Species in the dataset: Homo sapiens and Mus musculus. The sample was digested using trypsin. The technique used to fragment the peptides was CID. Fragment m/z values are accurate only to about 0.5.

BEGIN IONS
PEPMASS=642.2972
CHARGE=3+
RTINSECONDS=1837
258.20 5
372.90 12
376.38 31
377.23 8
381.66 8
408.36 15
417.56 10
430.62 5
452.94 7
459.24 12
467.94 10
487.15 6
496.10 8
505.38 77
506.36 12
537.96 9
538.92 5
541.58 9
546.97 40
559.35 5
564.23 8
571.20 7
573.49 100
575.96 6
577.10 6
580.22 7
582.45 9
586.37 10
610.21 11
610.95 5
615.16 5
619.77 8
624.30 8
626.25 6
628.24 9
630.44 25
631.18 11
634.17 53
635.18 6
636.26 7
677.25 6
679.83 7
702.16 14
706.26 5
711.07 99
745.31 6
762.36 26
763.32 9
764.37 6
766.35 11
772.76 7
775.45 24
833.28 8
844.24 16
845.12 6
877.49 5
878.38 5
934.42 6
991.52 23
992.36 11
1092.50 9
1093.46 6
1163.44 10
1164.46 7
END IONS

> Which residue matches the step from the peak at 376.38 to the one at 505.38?
gap=129.00; residue=glutamate (E); residue mass=129.04

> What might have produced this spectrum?
HDDFEEAFTAQEEK[TMT6plex]
Confidence: 99%

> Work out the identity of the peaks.
b_4 2+ = 258.20, y_1 = 376.38, y_1 isotope = 377.23, y_4 2+ = 381.66, y_5 2+ = 417.56, y_6 2+ = 467.94, b_8 2+ = 496.10, y_2 = 505.38, y_2 isotope = 506.36, b_9-H2O 2+ = 537.96, y_7 2+ = 541.58, b_9 2+ = 546.97, b_10-H2O 2+ = 573.49, b_10 2+ = 582.45, b_5-H2O = 626.25, y_3 = 634.17, y_3 isotope = 635.18, b_12 2+ = 711.07, y_4 = 762.36, y_4 isotope = 763.32, b_13-H2O 2+ = 766.35, b_13 2+ = 775.45, y_5 = 833.28, b_7 = 844.24, b_7 isotope = 845.12, y_6 = 934.42, b_8 = 991.52, b_8 isotope = 992.36, b_9 = 1092.50, b_9 isotope = 1093.46, b_10 = 1163.44, b_10 isotope = 1164.46